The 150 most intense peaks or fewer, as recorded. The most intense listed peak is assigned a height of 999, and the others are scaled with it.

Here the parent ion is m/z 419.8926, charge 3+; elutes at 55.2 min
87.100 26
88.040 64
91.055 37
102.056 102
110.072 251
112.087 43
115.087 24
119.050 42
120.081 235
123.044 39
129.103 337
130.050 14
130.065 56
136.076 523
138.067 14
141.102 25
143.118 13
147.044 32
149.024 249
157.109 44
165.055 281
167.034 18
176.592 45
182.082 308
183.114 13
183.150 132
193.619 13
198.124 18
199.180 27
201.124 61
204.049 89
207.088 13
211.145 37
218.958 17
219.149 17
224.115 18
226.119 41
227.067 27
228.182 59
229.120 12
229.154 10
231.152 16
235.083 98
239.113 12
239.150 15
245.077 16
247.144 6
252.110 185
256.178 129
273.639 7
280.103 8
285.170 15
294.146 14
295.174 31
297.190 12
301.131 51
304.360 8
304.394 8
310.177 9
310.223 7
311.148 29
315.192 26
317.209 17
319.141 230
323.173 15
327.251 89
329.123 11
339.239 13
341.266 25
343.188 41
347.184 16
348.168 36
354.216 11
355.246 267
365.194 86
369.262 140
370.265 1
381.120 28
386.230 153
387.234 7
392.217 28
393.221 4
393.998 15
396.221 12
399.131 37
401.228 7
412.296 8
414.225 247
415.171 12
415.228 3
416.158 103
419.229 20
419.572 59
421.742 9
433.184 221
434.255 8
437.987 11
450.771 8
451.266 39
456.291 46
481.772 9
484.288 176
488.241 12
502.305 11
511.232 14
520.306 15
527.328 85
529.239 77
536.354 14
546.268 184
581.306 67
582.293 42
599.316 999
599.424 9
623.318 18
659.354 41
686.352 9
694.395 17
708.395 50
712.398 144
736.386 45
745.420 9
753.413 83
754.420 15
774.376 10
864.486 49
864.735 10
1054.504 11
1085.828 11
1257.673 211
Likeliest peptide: RVVEDLINHY (prob. 99%)
Modified residues: none | Elemental formula: C56H88N16O17 | Calculated mass: 1256.6513 Da | Share of listed intensity explained: 57% | Cleavages seen: 8 of 9 | Observed mass: 1256.656 Da | Order taken from the database: R1-V2
Assigned peaks: y1 (182.08) | y2 (319.14) | y3 (433.18) | y4 (546.27) | y4²⁺ (273.64) | y5 (659.35) | y6 (774.38) | b2 (256.18) | b3 (355.25) | b4 (484.29) | b5 (599.32) | b6 (712.40) | y2-H2O (301.13) | y3-H2O (415.17) | y3-NH3 (416.16) | y4-NH3 (529.24) | b2-NH3 (239.15) | b2-NH3²⁺ (120.08) | b5-H2O (581.31) | b5-NH3 (582.29) | b6-H2O (694.40) | a2 (228.18) | a3 (327.25) | a4 (456.29) | VE-CO internal (201.12) | NH-CO internal (224.12) | ED-H2O internal (227.07) | VE internal (229.12) | ED internal (245.08) | NH internal (252.11) | INH internal (365.19) | imm D (88.04) | imm E (102.06) | imm H (110.07) | imm R-NH3 (112.09) | imm Y (136.08)

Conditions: Taxonomy: Homo sapiens. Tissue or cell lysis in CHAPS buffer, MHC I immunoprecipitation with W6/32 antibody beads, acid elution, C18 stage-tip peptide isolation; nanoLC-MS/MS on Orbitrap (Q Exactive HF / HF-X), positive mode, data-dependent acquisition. Recorded for this sample: extract: MHC class I immunoprecipitated peptides. Undigested sample; no protease applied.